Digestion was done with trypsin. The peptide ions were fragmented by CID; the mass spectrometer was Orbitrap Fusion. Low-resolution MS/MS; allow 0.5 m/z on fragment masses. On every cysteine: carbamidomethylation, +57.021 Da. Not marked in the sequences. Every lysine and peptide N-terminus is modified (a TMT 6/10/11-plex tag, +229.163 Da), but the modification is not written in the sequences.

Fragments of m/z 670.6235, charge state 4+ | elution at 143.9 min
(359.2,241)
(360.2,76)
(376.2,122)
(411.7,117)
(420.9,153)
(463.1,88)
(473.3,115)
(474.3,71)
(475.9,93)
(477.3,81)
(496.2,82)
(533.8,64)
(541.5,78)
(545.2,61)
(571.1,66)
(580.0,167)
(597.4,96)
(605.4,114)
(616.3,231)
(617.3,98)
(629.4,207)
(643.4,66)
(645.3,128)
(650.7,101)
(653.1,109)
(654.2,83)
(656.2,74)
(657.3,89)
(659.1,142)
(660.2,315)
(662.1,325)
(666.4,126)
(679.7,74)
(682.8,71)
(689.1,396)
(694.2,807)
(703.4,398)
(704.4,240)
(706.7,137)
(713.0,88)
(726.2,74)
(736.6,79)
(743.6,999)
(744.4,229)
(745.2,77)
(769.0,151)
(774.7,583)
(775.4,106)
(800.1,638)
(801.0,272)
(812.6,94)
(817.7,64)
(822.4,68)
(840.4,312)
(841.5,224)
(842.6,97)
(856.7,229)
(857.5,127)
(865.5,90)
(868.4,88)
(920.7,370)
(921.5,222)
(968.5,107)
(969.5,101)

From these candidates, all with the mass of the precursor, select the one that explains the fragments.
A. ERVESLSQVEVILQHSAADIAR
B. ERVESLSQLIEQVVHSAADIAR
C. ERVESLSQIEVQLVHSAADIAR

(A)

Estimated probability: 0.99
Peak assignments: 359.2 y(3) or b(1), 420.9 y(8)^2, 541.5 y(10)^2, 545.2 y(5), 616.3 y(6), 617.3 y(6) iso1, 629.4 b(9)^2, 666.4 precursor-H2O^4, 694.2 b(10)^2, 703.4 y(7), 743.6 b(11)^2, 774.7 y(21)^3 or b(19)^3, 800.1 b(12)^2, 822.4 y(8)-H2O, 840.4 y(8), 856.7 b(13)^2, 920.7 b(14)^2, 968.5 y(9)